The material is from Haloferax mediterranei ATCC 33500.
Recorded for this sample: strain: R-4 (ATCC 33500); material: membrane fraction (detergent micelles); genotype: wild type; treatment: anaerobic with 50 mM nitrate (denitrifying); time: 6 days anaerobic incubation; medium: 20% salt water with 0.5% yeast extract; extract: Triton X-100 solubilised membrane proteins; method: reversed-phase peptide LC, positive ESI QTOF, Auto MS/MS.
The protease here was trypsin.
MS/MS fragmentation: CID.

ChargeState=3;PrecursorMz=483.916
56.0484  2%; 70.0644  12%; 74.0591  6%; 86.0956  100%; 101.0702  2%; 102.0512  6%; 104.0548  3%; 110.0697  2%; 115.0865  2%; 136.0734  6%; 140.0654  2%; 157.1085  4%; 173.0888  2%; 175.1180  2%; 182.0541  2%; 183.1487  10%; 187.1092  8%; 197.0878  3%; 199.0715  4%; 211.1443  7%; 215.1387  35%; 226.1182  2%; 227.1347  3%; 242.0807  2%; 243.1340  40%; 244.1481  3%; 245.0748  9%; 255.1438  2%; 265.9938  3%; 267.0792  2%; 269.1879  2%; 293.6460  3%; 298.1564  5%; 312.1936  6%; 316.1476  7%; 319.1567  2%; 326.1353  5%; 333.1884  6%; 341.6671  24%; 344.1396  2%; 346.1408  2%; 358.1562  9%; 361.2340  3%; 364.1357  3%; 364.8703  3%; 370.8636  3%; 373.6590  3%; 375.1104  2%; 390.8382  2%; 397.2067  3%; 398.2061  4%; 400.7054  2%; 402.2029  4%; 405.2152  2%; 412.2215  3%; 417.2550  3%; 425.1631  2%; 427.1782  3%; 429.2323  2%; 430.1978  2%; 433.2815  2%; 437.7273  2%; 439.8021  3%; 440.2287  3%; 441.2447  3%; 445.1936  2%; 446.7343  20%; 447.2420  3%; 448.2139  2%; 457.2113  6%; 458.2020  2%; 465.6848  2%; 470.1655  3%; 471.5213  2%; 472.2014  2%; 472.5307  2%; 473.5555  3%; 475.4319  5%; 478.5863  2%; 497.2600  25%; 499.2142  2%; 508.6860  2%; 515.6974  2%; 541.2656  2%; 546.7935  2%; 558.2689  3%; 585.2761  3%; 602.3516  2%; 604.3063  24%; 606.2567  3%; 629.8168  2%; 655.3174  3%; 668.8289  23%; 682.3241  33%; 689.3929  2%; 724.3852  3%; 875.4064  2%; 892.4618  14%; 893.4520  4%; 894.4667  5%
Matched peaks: [(175.12, "y1 +R"), (333.19, "y3 +GT"), (448.21, "y4 +D"), (585.28, "y5 +H"), (682.32, "y6 +P"), (341.67, "y6^2"), (398.21, "y7^2 +I"), (892.46, "y8 +P"), (446.73, "y8^2"), (497.26, "y9^2 +T"), (546.79, "y10^2 +V"), (604.31, "y11^2 +D"), (668.83, "y12^2 +E"), (243.13, "b2 +IE"), (358.16, "b3 +D"), (558.27, "b5 +VT"), (655.32, "b6 +P"), (157.11, "y1-18"), (430.20, "y4-18"), (437.73, "y8-18^2"), (215.14, "a2"), (183.15, "int. PI-28"), (211.14, "int. PI"), (245.07, "int. ED"), (312.19, "int. TPI"), (316.15, "int. DVT"), (445.19, "int. EDVT"), (70.06, "imm. P"), (74.06, "imm. T"), (86.10, "imm. L/I"), (110.07, "imm. H")]
Assignment: IEDVTPIPHDGTR
Posterior probability: 99%
Other candidates: none close
Elemental formula: C62H100N18O22; Calculated mass: 1448.7260 Da; Cleavages seen: 11 of 12; Observed mass: 1448.726 Da; Stretches of unproven order: G11-T12